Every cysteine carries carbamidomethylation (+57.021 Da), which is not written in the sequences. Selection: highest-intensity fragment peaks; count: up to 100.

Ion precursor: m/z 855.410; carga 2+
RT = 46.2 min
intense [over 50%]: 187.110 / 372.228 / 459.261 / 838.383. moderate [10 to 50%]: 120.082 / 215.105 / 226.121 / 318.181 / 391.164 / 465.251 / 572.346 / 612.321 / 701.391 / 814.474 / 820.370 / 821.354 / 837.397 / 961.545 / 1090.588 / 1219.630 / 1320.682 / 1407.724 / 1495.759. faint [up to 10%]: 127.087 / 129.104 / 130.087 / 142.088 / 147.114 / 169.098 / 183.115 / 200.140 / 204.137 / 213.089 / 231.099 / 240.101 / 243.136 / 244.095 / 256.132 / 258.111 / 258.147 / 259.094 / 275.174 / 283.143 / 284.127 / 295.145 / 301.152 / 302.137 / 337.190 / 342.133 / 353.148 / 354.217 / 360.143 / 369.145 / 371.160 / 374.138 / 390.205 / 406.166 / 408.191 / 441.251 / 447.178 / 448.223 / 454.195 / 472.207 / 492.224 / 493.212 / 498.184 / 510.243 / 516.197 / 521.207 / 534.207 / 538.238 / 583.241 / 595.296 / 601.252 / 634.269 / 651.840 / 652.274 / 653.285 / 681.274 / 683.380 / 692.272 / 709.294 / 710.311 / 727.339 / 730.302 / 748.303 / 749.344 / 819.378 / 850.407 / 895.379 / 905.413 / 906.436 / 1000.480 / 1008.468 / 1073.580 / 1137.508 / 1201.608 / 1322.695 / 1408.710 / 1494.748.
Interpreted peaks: 120.082: Imm-F, 129.104: y1-H2O, 130.087: y1-NH3, 147.114: y1, 187.110: a2, 213.089: int TE-H2O, 215.105: b2, 226.121: int PQ, 231.099: int TE, 243.136: int LE, 258.147: y2-NH3, 259.094: int EE, 275.174: y2, 284.127: b3-H2O, 302.137: b3, 342.133: int TEE-H2O, 354.217: y3-H2O, 360.143: int TEE, 371.160: b4-H2O, 372.228: y3, 390.205: int EFL, 406.166: int EEF, 441.251: y4-H2O, 447.178: int STEE, 459.261: y4, 472.207: b5-H2O, 572.346: y5, 601.252: b6-H2O, 651.840: y11-H2O^2+, 683.380: y6-H2O, 701.391: y6, 730.302: b7-H2O, 748.303: b7, 814.474: y7, 895.379: b8, 961.545: y8, 1008.468: b9, 1090.588: y9, 1137.508: b10, 1219.630: y10, 1320.682: y11, 1407.724: y12, 1494.748: y13, 1495.759: y13 isotope
ID: DVSSTEEFLELSPQK selected as M+1 (90%)
Elemental formula: C74H117N17O29
Monoisotopic mass: 1707.8203 Da
Intensity explained: 59%
Bonds covered: 13 of 14
From protein: Gigaxonin (GAN, Q9H2C0)
Taxon: Homo sapiens
Measured neutral mass: 1708.805 Da (M+1 peak)
Stretches of unproven order: D1-V2

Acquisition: Organism of origin: Homo sapiens. Digest: trypsin. MS/MS fragmentation: HCD.